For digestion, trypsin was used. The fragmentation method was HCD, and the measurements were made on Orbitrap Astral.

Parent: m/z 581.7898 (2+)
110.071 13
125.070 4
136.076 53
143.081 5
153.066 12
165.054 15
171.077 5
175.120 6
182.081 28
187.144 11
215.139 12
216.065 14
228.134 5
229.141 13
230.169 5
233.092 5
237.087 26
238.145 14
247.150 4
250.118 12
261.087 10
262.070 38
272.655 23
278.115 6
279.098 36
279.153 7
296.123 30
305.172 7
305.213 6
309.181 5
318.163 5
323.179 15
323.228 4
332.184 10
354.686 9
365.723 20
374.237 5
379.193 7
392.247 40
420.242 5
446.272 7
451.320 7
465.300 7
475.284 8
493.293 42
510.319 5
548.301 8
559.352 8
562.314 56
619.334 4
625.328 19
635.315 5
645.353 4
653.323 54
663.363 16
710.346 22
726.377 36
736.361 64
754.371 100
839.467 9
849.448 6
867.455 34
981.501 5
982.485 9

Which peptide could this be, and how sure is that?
{"(+304.21)-STC(+57.02)TINY": "very high"}

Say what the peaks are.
{"136.076": "imm Y", "182.081": "y1", "187.144": "TI-CO internal", "215.139": "TI internal", "228.134": "IN internal", "278.115": "y2-H2O", "279.098": "y2-NH3", "296.123": "y2", "305.213": "cleaved tag", "392.247": "b1", "465.300": "a2", "475.284": "b2-H2O", "493.293": "b2", "625.328": "a3", "635.315": "b3-H2O", "653.323": "b3", "726.377": "a4", "736.361": "b4-H2O", "754.371": "b4", "849.448": "b5-H2O", "867.455": "b5", "981.501": "b6"}

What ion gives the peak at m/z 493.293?
m/z 493.293 represents b2, namely the first 2 residues (ST), charge 1+.

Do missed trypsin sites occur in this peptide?
None.

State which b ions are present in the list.
b1, b2, b3, b4, b5 and b6.